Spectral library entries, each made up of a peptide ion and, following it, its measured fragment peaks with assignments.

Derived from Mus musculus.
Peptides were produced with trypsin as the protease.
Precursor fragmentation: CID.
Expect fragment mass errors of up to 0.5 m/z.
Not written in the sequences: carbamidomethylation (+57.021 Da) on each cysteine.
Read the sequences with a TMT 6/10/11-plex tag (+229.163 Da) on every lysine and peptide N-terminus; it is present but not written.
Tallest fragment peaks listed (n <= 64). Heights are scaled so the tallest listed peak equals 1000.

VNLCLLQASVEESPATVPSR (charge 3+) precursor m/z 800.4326
359.16:429 y3 | 360.07:44 y3 13C | 376.10:16 | 458.15:73 y4 | 471.56:17 | 554.18:16
559.03:18 | 563.19:28 | 571.16:62 | 605.78:52 | 614.77:30 | 655.34:238 b10-H2O^2
656.55:17 | 664.35:23 b10^2 | 687.20:33 | 727.15:112 y7 | 728.83:116 b11^2 | 737.60:30
756.21:17 | 765.13:35 | 765.83:17 | 771.31:92 | 772.27:45 | 774.22:23
775.41:25 | 777.67:24 | 779.09:16 | 780.12:17 | 782.04:16 | 784.24:19
785.15:26 | 787.19:19 | 788.35:37 | 791.00:19 | 791.74:19 | 814.46:95 y8
822.87:30 | 827.92:21 b13-H2O^2 | 829.21:21 b5 | 835.32:15 | 836.94:121 b13^2 | 876.22:47
887.17:60 | 920.58:20 | 942.18:33 | 943.28:32 | 944.30:21 | 961.89:19
962.79:31 | 971.45:141 b16^2 | 988.32:22 | 998.94:36 | 1001.76:36 | 1002.83:41
1011.67:739 | 1012.34:1000 b17-H2O^2 | 1013.98:20 | 1021.03:250 b17^2 | 1037.52:83 | 1070.39:16
1072.24:56 y10 | 1073.31:19 y10 13C | 1141.35:30 | 1327.46:24
Assignment confidence: near certain, 99%

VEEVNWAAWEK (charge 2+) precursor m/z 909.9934
329.33:14 | 376.29:64 y1 | 458.33:30 b2 | 505.31:38 y2 | 572.34:19 | 587.34:70 b3
621.73:44 | 622.39:14 | 672.43:39 y9-H2O^2 | 686.32:51 b4 | 691.27:68 y3 | 698.01:17
706.89:33 | 715.85:13 | 756.53:137 | 762.33:72 y4 | 765.40:36 | 791.93:36
797.20:15 | 800.29:67 b5 | 830.40:14 | 831.16:13 | 833.34:86 y5 | 834.45:17 y5 13C
867.54:15 | 873.50:48 | 874.75:35 | 876.88:18 | 879.36:50 | 883.81:1000
885.70:17 | 888.85:25 | 892.16:14 | 897.87:15 | 901.23:119 p-H2O^2 | 937.35:27
958.27:17 | 975.61:20 | 986.41:58 b6 | 993.26:19 | 1002.14:180 | 1019.42:53 y6
1051.17:16 | 1051.79:26 | 1057.48:72 b7 | 1095.23:51 | 1128.55:71 b8 | 1133.60:81 y7
1143.66:14 | 1145.63:51 | 1195.44:11 | 1232.50:49 y8 | 1314.64:24 b9 | 1343.56:11
1361.51:28 y9 | 1443.55:36 b10 | 1444.29:15 | 1490.69:48 y10 | 1589.69:19 | 1660.65:20
1661.63:31 | 1662.66:19 | 1663.65:31 | 1664.70:19
Assignment confidence: near certain, 99%

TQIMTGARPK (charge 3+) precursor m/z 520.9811
230.16:140 | 248.22:80 | 281.03:82 | 281.95:41 | 283.11:100 | 331.12:38 b1
343.23:56 | 376.24:152 y1 | 379.10:41 | 402.31:38 | 422.10:35 | 449.24:34
459.08:67 | 473.29:408 y2 | 474.28:100 y2 13C | 486.26:575 | 488.16:46 | 489.17:82
490.28:50 | 495.06:453 y7^2 | 496.72:88 | 500.14:139 | 501.26:121 | 503.26:135
505.04:355 | 506.53:427 | 507.93:92 | 509.11:44 | 510.16:35 | 510.91:46
512.38:266 | 513.70:95 | 515.15:451 p-H2O^3 | 516.51:41 | 517.40:48 | 530.81:67
544.61:132 | 545.30:127 b8^2 | 552.18:46 | 572.19:173 b3 | 575.64:126 | 576.71:44
589.68:36 | 594.06:76 | 602.62:100 | 607.29:47 | 612.18:74 | 613.04:38
616.13:108 y9^2 | 642.45:40 | 657.45:131 | 666.55:338 | 679.84:45 | 684.35:42
693.45:91 | 694.31:71 | 702.34:1000 | 703.80:904 | 725.15:35 | 740.34:37
804.14:41 | 805.03:34 | 884.08:41 | 887.24:48
Assignment confidence: near certain, 99%

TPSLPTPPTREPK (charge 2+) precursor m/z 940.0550
303.29:42 a1 | 331.33:150 b1 | 376.25:50 y1 | 473.39:240 y2 | 515.33:155 b3 | 530.35:51
584.08:34 | 600.35:159 a4 | 610.28:52 b4-H2O | 626.47:79 y9^2 | 628.43:368 b4 | 630.00:39
683.15:46 y10^2 | 703.81:112 b11^2 | 753.19:52 | 758.76:147 y4 | 761.48:54 | 765.90:43
775.02:645 y12^2 | 782.51:44 | 806.35:36 | 826.42:159 b6 | 843.88:41 | 852.63:43
856.31:125 | 858.26:32 | 861.29:144 | 862.42:89 | 863.20:47 | 886.40:60
887.45:265 | 891.50:38 | 897.41:39 | 905.27:90 | 909.03:43 | 910.16:81
913.59:73 | 914.47:51 | 918.31:955 | 921.74:78 | 922.60:64 | 925.65:42
928.15:52 | 931.19:1000 p-H2O^2 | 1029.46:66 | 1053.61:275 y7 | 1102.29:48 | 1144.36:63
1207.56:33 | 1234.58:34 | 1251.77:837 y9 | 1252.83:126 y9 13C | 1277.89:56 b10 | 1301.78:32
1364.90:73 y10 | 1406.76:209 b11 | 1548.86:627 y12 | 1549.94:141 y12 13C | 1650.00:63 | 1720.97:70
1721.96:140 | 1722.90:55 | 1723.89:90 | 1724.85:91
Assignment confidence: near certain, 99%

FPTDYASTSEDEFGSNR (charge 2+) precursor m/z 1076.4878
349.39:92 | 377.33:244 b1 | 580.36:154 y5 | 581.39:65 y5 13C | 690.36:868 b4 | 691.32:437 b4 13C
692.45:63 | 709.27:365 y6 | 710.25:275 | 716.51:52 | 824.19:61 | 825.21:58
853.34:70 b5 | 854.51:76 | 873.06:63 | 888.59:102 y16^2 | 924.39:87 b6 | 925.52:84
1011.63:50 b7 | 1032.92:57 | 1038.66:93 | 1040.36:86 y9 | 1041.29:62 y9 13C | 1050.56:66
1054.78:115 | 1055.69:505 | 1058.93:182 | 1059.79:63 | 1061.83:111 | 1068.12:490
1089.35:72 | 1095.46:53 b8-NH3 | 1131.79:65 | 1141.50:64 y10 | 1142.47:65 | 1143.35:50
1146.46:53 | 1194.46:49 | 1228.49:102 y11 | 1229.50:111 | 1251.64:53 | 1291.33:59
1299.49:113 y12 | 1300.48:123 | 1329.57:90 | 1428.04:51 | 1443.59:194 b11 | 1444.87:614
1462.61:332 y13 | 1463.67:1000 | 1464.67:125 | 1560.61:52 y14-NH3 | 1572.63:66 b12 | 1573.66:164
1720.77:75 | 1758.73:111 b14-H2O or y16-NH3 | 1775.69:173 y16 | 1776.77:925 b14 | 1777.74:178 b14 13C | 1923.65:92
1994.61:54 | 1995.62:102 | 1996.67:69 | 1997.62:63
Assignment confidence: near certain, 99%